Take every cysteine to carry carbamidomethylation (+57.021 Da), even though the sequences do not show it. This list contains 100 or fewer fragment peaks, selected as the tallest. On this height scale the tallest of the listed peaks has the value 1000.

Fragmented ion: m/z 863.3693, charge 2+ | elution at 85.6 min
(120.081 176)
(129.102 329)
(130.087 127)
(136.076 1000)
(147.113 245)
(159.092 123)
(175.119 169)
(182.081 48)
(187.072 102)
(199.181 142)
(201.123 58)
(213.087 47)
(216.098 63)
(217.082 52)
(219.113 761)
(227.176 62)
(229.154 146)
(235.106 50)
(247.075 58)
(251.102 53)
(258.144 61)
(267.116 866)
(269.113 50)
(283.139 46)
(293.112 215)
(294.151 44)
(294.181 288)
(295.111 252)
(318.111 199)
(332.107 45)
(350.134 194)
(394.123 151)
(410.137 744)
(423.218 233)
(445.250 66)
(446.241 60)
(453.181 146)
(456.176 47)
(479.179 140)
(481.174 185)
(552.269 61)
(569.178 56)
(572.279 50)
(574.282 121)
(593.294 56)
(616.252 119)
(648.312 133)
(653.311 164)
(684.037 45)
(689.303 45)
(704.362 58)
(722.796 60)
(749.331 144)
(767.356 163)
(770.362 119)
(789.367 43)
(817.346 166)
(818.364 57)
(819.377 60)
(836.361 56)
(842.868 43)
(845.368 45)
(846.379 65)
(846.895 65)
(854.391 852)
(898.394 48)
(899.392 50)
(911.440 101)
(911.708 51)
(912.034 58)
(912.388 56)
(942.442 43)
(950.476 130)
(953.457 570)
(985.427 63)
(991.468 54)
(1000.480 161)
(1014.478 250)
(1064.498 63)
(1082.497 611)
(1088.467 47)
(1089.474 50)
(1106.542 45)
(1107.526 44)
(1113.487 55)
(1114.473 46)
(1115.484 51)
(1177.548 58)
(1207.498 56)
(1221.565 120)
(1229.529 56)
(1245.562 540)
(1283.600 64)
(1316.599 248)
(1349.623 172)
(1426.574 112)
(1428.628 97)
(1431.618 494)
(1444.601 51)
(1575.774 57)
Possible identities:
1. YMDAYEVSNTEFEK [0.99]
Formula: C76H108N16O28S
Calculated mass: 1724.7240 Da
Mass error: +0.0 ppm
Matched intensity: 57%
Protein: Formylglycine-generating enzyme (SUMF1, Q8NBK3)
Residues: 125-138
Protein's organism: Homo sapiens
Measured neutral mass: 1724.724 Da
Residues the ladder does not order: Y1-M2, E11-E13
Fragment matches: 147.113 y1; 552.269 y4; 653.311 y5; 767.356 y6; 854.391 y7; 953.457 y8; 1082.497 y9; 1245.562 y10; 1316.599 y11; 1431.618 y12; 295.111 b2; 410.137 b3; 481.174 b4; 129.102 y1-H2O; 130.087 y1-NH3; 258.144 y2-H2O; 267.116 a2; 453.181 a4; 187.072 internal-DA; 216.098 internal-NT; 235.106 internal-AY; 247.075 internal-MD; 293.112 internal-YE; 318.111 internal-MDA; 350.134 internal-DAY; 479.179 internal-DAYE; 120.081 F immonium; 136.076 Y immonium

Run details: The biological material was derived from Homo sapiens. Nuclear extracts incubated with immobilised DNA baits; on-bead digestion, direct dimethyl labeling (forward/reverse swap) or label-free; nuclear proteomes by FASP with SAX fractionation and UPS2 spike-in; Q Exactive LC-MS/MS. Ions fragmented via HCD.